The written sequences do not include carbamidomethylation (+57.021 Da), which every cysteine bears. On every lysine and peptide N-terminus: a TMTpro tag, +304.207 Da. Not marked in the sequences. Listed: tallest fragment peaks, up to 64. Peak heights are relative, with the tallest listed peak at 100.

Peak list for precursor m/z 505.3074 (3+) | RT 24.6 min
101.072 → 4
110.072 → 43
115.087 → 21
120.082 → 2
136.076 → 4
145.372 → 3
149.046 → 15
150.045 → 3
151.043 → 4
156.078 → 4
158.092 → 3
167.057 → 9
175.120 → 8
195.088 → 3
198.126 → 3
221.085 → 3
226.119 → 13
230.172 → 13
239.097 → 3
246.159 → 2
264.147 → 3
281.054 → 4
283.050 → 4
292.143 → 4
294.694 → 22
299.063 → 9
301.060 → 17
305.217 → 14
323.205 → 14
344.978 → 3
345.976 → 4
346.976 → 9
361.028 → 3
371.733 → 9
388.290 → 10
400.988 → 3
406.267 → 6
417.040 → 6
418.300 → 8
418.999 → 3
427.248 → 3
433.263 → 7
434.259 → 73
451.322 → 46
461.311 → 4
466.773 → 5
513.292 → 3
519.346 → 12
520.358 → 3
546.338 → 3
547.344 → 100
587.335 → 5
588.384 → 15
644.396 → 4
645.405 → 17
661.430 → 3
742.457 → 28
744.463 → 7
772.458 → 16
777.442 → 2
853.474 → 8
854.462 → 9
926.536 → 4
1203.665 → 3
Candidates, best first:
1. ELPQPGHK (confidence 0.99)
Mods: only the fixed ones; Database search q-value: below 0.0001; Precursor neutral mass: 1512.900 Da; Residues whose order the peaks leave open: none
Peak assignments: 451.322 (y1); 588.384 (y2); 294.694 (y2^2); 645.405 (y3); 323.205 (y3^2); 742.457 (y4); 371.733 (y4^2); 434.259 (b1); 547.344 (b2); 644.396 (b3); 772.458 (b4); 926.536 (b6); 427.248 (y5-NH3^2); 406.267 (a1); 519.346 (a2); 744.463 (a4); 195.088 (int. GH); 198.126 (int. PQ-CO); 226.119 (int. PQ); 292.143 (int. PGH); 101.072 (Q immonium); 110.072 (H immonium); 305.217 (whole tag)

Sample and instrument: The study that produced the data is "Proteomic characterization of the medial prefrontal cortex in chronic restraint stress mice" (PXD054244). Species sampled: Mus musculus. Chronic restraint stress was used to model depression in mice, and proteins of the medial prefrontal cortex were compared between stressed and control mice by TMT-labelled quantitative proteomics. Differential proteins were analysed for functional enrichment, pointing to synaptic function, autophagy and Wnt2b/beta-catenin signalling. Medial prefrontal cortex lysed in SDS buffer with protease inhibitors, reduced with DTT, alkylated with iodoacetamide, acetone precipitated, digested, TMT labelled; LC-MS/MS on Orbitrap Fusion Lumos. Sample details: material: medial prefrontal cortex. Digestion enzyme: trypsin. Data acquired on Orbitrap Fusion Lumos.